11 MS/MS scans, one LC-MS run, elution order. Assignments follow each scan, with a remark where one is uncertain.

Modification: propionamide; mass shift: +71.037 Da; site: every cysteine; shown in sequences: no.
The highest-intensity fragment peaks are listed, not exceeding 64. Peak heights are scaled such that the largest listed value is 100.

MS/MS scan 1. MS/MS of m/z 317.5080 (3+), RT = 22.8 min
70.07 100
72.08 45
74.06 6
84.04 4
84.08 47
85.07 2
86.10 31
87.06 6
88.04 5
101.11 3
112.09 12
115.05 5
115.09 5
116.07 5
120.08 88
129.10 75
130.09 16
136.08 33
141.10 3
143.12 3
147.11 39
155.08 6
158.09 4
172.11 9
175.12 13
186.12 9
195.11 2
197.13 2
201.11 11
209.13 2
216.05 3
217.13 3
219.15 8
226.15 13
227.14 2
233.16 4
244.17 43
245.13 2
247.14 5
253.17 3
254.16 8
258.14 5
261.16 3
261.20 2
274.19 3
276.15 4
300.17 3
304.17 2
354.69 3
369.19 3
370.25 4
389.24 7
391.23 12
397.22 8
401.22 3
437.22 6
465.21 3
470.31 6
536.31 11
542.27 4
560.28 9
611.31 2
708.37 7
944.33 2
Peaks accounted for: nothing assigned
Top candidate: no peptide assigned

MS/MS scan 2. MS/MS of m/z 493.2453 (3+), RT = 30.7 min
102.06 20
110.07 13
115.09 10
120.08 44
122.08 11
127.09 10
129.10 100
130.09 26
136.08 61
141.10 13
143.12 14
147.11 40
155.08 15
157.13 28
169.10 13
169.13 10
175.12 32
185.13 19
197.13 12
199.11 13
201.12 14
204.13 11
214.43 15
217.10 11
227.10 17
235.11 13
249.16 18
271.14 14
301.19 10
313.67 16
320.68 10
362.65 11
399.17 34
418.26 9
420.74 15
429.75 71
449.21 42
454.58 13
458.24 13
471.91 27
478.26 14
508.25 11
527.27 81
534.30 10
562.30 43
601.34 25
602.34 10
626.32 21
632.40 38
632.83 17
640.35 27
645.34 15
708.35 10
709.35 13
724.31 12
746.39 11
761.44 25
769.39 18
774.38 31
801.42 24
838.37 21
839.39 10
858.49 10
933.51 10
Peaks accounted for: nothing assigned
Top candidate: not identified

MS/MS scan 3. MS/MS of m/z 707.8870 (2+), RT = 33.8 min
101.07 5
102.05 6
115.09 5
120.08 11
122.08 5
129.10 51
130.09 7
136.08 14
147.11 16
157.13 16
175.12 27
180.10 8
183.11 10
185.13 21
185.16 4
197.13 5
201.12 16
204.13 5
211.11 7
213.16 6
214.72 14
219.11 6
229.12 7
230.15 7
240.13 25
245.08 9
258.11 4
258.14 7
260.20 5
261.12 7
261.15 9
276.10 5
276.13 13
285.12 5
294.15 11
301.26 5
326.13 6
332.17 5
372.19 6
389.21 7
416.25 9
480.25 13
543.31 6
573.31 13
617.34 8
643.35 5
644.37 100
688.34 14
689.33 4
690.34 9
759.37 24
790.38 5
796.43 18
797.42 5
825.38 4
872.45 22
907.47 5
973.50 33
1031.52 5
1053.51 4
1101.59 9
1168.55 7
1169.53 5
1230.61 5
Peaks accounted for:
ion	m/z
Q immonium	101.07
E immonium	102.05
a2	157.13
y1	175.12
b2	185.13
b5	543.31
y5	573.31
y6	688.34
y7	759.37
y8	872.45
y9	973.50
y10	1101.59
Top candidate: ALEKTLADQAQAR
Estimated probability: 99%
Calculated mass: 1413.7576 Da
Precursor error: +1.3 ppm
Order not shown by the fragments: A1-L2, Q9-A12

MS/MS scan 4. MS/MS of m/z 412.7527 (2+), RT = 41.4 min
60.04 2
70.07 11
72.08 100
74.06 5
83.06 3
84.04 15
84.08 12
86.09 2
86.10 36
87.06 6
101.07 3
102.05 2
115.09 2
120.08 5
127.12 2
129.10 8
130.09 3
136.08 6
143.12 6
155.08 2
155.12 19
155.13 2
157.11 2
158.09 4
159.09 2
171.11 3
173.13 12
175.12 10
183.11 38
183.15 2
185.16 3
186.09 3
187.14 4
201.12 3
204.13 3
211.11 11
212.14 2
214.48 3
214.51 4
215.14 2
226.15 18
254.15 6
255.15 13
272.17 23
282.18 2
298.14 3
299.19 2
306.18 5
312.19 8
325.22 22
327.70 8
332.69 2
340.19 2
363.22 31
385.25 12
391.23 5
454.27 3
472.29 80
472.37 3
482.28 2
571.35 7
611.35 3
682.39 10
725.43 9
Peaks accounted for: nothing assigned
Top candidate: not identified

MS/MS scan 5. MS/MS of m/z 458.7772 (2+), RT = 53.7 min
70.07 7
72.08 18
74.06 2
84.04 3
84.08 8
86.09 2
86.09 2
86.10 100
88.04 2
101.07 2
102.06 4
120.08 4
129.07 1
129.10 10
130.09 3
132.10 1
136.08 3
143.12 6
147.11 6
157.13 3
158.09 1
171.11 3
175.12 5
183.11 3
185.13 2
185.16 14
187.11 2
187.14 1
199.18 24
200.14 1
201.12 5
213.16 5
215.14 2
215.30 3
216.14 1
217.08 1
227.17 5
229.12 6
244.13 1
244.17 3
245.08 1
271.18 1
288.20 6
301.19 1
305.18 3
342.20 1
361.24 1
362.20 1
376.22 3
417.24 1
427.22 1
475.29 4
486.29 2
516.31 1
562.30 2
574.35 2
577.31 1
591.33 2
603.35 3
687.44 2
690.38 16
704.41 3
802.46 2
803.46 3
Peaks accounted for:
ion	m/z
V immonium	72.08
E-H2O immonium	84.04
L/I immonium	86.10
E immonium	102.06
y1-NH3	158.09
y1	175.12
int(LS-H2O)	183.11
int(SV)	187.11
a2	199.18
int(LS)	201.12
b2	227.17
int(VE)	229.12
y2-NH3	271.18
y2	288.20
int(VEL)	342.20
y3	417.24
y4	516.31
y5	603.35
y6	690.38
y7	803.46
Top candidate: LLSSVELR
Estimated probability: 98%
Calculated mass: 915.5389 Da
Precursor error: +1.0 ppm
Order not shown by the fragments: none

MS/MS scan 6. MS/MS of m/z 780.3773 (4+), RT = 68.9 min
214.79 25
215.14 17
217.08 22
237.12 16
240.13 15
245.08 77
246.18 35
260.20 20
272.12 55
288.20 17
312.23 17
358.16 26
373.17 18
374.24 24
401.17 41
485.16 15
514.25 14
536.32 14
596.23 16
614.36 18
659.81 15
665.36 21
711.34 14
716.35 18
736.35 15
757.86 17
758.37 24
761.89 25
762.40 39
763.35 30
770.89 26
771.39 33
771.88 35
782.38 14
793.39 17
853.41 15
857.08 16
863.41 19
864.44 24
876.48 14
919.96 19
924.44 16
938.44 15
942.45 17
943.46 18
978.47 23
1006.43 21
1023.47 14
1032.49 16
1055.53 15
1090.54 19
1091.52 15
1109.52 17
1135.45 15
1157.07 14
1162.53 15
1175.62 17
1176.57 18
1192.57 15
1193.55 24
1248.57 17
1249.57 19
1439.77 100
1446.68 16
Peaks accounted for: nothing assigned
Top candidate: unidentified

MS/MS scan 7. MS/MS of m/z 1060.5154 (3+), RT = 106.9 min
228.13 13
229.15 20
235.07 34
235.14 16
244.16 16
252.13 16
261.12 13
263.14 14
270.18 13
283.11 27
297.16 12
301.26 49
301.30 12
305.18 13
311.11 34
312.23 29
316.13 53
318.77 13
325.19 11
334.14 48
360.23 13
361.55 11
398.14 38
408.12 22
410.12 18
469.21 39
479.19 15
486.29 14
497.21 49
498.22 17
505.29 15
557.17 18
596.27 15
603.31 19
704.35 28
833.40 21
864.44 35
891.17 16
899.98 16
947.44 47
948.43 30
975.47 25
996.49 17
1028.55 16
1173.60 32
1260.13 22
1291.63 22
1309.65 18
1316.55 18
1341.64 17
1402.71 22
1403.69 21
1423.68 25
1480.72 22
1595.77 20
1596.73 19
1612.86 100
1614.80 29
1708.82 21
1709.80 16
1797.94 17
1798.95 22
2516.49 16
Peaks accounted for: nothing assigned
Top candidate: no reliable match

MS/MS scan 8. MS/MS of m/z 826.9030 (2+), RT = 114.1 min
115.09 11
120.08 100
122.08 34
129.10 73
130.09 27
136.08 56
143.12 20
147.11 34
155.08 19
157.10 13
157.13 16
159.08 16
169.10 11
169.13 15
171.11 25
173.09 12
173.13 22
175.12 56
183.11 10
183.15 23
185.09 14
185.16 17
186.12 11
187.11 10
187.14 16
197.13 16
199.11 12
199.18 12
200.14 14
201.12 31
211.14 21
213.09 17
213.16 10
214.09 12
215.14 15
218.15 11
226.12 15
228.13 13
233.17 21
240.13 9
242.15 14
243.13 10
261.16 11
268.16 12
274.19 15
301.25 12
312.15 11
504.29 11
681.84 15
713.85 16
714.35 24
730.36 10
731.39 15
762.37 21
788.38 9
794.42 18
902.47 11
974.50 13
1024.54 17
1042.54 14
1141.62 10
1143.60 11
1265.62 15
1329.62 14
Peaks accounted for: nothing assigned
Top candidate: unidentified

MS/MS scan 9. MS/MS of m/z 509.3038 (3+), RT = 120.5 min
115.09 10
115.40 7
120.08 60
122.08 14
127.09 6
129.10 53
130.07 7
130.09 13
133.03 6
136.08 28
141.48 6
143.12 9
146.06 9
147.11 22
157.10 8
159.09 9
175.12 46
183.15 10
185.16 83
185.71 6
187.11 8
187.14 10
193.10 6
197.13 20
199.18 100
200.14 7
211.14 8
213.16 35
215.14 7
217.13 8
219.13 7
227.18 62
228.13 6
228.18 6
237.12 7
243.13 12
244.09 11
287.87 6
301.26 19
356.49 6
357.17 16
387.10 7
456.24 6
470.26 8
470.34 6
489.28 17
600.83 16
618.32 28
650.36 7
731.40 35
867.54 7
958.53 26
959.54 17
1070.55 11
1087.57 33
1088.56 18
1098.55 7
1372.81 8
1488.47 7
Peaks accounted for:
ion	m/z
y1	175.12
a2	199.18
b2	227.18
int(IEN)	357.17
int(VIEN)	456.24
y4	489.28
y10²⁺	600.83
y5	618.32
y11²⁺	650.36
y6	731.40
y8	958.53
y9-NH3	1070.55
y9	1087.57
Top candidate: ILVIENLIEKADR
Estimated probability: 99%
Calculated mass: 1524.8875 Da
Precursor error: +1.3 ppm
Order not shown by the fragments: N6-L7, K10-D12

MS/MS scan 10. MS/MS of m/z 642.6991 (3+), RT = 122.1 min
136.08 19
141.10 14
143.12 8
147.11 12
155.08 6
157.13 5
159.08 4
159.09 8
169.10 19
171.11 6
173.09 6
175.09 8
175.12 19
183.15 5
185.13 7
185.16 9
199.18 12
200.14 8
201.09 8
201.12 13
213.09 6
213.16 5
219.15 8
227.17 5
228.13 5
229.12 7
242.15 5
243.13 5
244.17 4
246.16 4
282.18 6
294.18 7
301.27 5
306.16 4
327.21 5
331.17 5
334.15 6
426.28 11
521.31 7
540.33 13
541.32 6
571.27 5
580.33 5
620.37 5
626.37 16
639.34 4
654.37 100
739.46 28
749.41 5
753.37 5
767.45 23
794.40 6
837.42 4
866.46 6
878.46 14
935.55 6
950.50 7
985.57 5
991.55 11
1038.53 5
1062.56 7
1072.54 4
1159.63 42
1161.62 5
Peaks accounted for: nothing assigned
Top candidate: unknown

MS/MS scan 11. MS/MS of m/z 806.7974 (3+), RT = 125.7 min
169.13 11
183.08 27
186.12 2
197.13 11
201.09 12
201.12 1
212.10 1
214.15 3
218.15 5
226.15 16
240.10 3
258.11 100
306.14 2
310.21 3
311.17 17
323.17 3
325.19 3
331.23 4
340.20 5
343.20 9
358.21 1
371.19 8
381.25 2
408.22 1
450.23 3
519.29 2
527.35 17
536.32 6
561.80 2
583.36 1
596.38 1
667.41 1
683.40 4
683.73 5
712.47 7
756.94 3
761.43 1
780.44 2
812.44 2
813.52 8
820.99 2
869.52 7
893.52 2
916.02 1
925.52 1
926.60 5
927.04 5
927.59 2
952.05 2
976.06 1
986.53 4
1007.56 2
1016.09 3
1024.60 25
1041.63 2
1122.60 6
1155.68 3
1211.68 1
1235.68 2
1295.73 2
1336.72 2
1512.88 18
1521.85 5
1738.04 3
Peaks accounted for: nothing assigned
Top candidate: no reliable match

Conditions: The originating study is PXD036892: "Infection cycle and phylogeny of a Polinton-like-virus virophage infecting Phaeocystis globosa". Viral lysates: SDS lysis, SDS-PAGE and in-gel trypsin digestion, 60 min gradient. Cells: SDS lysis, bead beating and sonication, S-Trap in-solution trypsin digestion, 120 min gradient. Nano-LC-MS/MS on Q Exactive Plus or HF, positive mode, data-dependent HCD. Experimental condition: method: Q Exactive HF. The peptides result from digestion with trypsin. Which fragmentation method? HCD.